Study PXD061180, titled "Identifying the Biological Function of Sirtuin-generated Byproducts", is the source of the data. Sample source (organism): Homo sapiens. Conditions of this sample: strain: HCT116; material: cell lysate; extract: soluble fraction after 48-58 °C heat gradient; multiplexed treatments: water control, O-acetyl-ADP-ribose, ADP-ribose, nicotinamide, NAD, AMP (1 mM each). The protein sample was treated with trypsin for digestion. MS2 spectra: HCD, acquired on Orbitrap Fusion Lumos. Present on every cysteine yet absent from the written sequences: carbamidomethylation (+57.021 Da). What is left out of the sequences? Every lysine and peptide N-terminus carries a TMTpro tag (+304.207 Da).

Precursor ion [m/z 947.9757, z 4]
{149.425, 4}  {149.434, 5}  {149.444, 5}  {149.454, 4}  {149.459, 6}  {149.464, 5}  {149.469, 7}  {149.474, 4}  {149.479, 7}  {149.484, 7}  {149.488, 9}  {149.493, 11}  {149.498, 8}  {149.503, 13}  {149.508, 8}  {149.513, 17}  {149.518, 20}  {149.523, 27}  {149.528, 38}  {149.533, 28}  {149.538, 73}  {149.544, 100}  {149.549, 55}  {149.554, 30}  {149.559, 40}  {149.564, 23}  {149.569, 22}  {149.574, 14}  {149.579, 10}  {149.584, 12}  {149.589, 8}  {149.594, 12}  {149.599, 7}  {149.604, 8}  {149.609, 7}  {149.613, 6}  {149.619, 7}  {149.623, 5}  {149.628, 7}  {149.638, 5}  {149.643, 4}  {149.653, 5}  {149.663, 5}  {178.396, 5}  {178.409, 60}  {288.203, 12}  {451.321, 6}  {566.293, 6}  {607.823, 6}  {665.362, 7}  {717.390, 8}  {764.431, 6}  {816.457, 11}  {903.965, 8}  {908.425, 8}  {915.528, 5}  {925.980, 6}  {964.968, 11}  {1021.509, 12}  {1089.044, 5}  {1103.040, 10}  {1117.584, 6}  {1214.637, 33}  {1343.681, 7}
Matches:
1. NM[Oxidation]VVNQAQSCPEHIIYIQEPSDVVNSLDLR	90%
Modifications: oxidation on M2; Chemical formula: C156[13C]7H263N43[15N]2O54S2; Theoretical neutral mass: 3787.8834 Da; Explained intensity: 16%; Bonds covered: 14 of 29; Taxon: Homo sapiens; Measured neutral mass: 3787.874 Da
Ion assignments:
{149.425, 4}(unknown)  {149.434, 5}(unknown)  {149.444, 5}(unknown)  {149.454, 4}(unknown)  {149.459, 6}(unknown)  {149.464, 5}(unknown)  {149.469, 7}(unknown)  {149.474, 4}(unknown)  {149.479, 7}(unknown)  {149.484, 7}(unknown)  {149.488, 9}(unknown)  {149.493, 11}(unknown)  {149.498, 8}(unknown)  {149.503, 13}(unknown)  {149.508, 8}(unknown)  {149.513, 17}(unknown)  {149.518, 20}(unknown)  {149.523, 27}(unknown)  {149.528, 38}(unknown)  {149.533, 28}(unknown)  {149.538, 73}(unknown)  {149.544, 100}(unknown)  {149.549, 55}(unknown)  {149.554, 30}(unknown)  {149.559, 40}(unknown)  {149.564, 23}(unknown)  {149.569, 22}(unknown)  {149.574, 14}(unknown)  {149.579, 10}(unknown)  {149.584, 12}(unknown)  {149.589, 8}(unknown)  {149.594, 12}(unknown)  {149.599, 7}(unknown)  {149.604, 8}(unknown)  {149.609, 7}(unknown)  {149.613, 6}(unknown)  {149.619, 7}(unknown)  {149.623, 5}(unknown)  {149.628, 7}(unknown)  {149.638, 5}(unknown)  {149.643, 4}(unknown)  {149.653, 5}(unknown)  {149.663, 5}(unknown)  {178.396, 5}(unknown)  {178.409, 60}(unknown)  {288.203, 12}(y2)  {451.321, 6}(unknown)  {566.293, 6}(b2)  {607.823, 6}(y11++)  {665.362, 7}(b3)  {717.390, 8}(y6)  {764.431, 6}(b4)  {816.457, 11}(y7)  {903.965, 8}(unknown)  {908.425, 8}(b13++)  {915.528, 5}(y8)  {925.980, 6}(unknown)  {964.968, 11}(b14++)  {1021.509, 12}(b15++)  {1089.044, 5}(unknown)  {1103.040, 10}(b16++)  {1117.584, 6}(y10)  {1214.637, 33}(y11)  {1343.681, 7}(y12)